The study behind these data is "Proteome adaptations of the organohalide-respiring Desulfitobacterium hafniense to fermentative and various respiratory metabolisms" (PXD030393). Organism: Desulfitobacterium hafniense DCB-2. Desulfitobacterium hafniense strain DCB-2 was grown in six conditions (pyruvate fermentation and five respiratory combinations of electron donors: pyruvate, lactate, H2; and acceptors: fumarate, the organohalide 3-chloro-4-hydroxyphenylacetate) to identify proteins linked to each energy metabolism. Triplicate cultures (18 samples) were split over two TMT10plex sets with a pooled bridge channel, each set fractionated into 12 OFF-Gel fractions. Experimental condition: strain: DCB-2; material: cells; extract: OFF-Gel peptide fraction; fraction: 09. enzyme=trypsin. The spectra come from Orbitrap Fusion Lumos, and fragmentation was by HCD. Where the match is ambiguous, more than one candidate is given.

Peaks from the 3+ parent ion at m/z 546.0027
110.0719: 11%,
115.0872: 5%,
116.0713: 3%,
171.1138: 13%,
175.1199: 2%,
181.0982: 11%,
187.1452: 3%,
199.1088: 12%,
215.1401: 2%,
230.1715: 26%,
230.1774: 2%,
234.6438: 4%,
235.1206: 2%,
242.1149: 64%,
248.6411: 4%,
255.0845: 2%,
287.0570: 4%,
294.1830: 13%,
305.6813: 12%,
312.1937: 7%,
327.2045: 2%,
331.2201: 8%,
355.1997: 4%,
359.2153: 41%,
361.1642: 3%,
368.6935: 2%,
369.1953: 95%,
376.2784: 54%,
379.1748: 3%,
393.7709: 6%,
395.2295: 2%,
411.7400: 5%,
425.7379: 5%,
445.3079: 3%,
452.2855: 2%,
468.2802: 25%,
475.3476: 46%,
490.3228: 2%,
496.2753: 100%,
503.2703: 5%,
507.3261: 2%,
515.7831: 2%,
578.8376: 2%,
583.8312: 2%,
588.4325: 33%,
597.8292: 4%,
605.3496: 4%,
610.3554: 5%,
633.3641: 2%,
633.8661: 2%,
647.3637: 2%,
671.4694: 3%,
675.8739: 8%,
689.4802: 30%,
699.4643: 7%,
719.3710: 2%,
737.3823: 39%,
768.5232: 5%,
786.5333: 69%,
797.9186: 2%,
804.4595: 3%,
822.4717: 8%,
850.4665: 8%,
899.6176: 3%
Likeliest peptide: (tmt)-EHP(ox)QIPTLVK(tmt)
ID confidence: likely
Not ruled out: n/a
Observed mass: 1634.986 Da
Labelled peaks: 376.28 [y_1+], 475.35 [y_2+], 588.43 [y_3+], 689.48 [y_4+], 786.53 [y_5+], 393.77 [y_5++], 899.62 [y_6+], 359.22 [b_1+], 496.28 [b_2+], 248.64 [b_2++], 737.38 [b_4+], 369.20 [b_4++], 850.47 [b_5+], 425.74 [b_5++], 671.47 [y_4-H2O+], 768.52 [y_5-H2O+], 719.37 [b_4-H2O+], 515.78 [b_7-H2O++], 331.22 [a_1+], 468.28 [a_2+], 822.47 [a_5+], 171.11 [int(PT-CO)], 181.10 [int(PT-H2O)], 187.15 [int(TL-CO)], 199.11 [int(PT)], 215.14 [int(TL)], 242.11 [int(P(ox)Q)], 294.18 [int(IPT-H2O)], 312.19 [int(IPT)], 355.20 [int(P(ox)QI)], 379.17 [int(HP(ox)Q)], 110.07 [Imm-H], 230.17 [whole tag]